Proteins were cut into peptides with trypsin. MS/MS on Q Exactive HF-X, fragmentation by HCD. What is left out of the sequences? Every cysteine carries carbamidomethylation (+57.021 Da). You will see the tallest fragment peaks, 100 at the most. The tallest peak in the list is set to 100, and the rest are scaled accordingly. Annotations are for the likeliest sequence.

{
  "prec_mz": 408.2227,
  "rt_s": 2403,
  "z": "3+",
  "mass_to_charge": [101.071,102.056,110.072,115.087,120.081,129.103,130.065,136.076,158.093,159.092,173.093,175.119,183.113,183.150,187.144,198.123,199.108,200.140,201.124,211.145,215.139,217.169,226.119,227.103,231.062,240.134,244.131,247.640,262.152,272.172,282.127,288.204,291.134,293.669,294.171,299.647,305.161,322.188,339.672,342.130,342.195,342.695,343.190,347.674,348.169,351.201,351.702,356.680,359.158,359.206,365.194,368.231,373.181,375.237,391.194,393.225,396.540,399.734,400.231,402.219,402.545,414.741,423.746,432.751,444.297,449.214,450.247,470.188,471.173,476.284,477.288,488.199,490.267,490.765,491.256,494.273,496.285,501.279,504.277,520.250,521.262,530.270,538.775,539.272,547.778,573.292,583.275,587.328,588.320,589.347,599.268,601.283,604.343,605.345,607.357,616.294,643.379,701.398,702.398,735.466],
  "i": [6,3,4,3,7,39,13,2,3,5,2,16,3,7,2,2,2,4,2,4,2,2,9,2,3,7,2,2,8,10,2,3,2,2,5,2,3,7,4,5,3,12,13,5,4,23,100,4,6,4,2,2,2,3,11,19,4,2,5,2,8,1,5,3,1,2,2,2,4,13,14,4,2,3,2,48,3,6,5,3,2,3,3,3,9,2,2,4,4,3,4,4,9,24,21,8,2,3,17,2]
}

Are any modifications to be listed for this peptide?
The answer is no.

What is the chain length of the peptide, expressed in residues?
Its length is 10 residues.

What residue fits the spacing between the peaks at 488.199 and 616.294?
Observed difference: 128.095. Matching residue: lysine (K). Residue mass: 128.095.

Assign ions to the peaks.
494.273: y4; 607.357: y5; 393.225: y3; 175.119: y1; 547.778: y9++; 226.119: b2-H2O; 616.294: b5; 402.545: precursor-NH3+++; 120.081: imm. F; 322.188: y2; 359.158: b3; 342.130: b3-NH3; 423.746: y7-H2O++; 488.199: b4; 356.680: b6-NH3++; 599.268: b5-NH3; 471.173: b4-NH3; 589.347: y5-H2O; 539.272: y9-H2O++ isotope; 305.161: y2-NH3; 158.093: y1-NH3; 432.751: y7++; 538.775: y9-H2O++; 102.056: imm. E; 490.765: y8++ isotope; 490.267: y8++; 244.131: b2; 368.231: y6++; 247.640: y4++; 470.188: b4-H2O; 365.194: b6++; 227.103: b2-NH3; 299.647: b5-H2O++; 402.219: precursor-H2O+++

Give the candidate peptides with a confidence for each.
KDDEKLTAFR [0.90]
Likely co-fragmented peptide: LPQTLSR, 2+, precursor 407.74. Ions: 211.145: b2; 262.152: y2; 375.237: y3; 476.284: y4; 604.343: y5; 701.398: y6